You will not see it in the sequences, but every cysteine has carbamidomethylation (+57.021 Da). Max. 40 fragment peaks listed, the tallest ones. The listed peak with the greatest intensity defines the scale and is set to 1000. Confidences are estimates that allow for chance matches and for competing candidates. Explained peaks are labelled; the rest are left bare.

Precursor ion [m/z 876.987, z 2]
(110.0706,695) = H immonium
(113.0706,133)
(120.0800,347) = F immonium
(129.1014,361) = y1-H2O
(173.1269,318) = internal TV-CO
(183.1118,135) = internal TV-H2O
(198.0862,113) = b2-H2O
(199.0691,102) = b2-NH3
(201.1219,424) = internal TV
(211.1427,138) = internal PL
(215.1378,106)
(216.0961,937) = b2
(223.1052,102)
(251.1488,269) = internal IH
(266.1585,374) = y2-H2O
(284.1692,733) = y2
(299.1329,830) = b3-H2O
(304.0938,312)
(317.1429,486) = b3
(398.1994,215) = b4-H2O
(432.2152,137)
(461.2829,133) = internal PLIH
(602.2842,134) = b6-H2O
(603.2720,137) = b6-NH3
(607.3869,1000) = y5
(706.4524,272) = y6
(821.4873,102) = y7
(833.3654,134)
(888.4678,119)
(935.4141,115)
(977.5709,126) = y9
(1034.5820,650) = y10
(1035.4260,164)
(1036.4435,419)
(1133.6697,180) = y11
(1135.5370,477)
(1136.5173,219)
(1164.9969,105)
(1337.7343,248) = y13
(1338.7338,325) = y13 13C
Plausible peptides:
- TNTVGFVGGVDVPLIHK (0.90)
Modifications: none
Chemical formula: C80H129N21O23
Calculated mass: 1751.9570 Da
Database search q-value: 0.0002
Taxon: Streptomyces coelicolor
Measured neutral mass: 1751.959 Da
Order not fixed by the main ion series: T1-N2, G5-F6, G9-V10, P13-I15, H16-K17

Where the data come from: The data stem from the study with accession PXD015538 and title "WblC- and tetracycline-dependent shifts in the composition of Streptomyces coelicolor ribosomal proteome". Sample species: Streptomyces coelicolor A3(2). The sample: strain: A3(2); material: 70S ribosome fraction; genotype: wild type; treatment: untreated. The proteins underwent trypsin digestion. MS2 spectra: HCD, acquired on Q Exactive.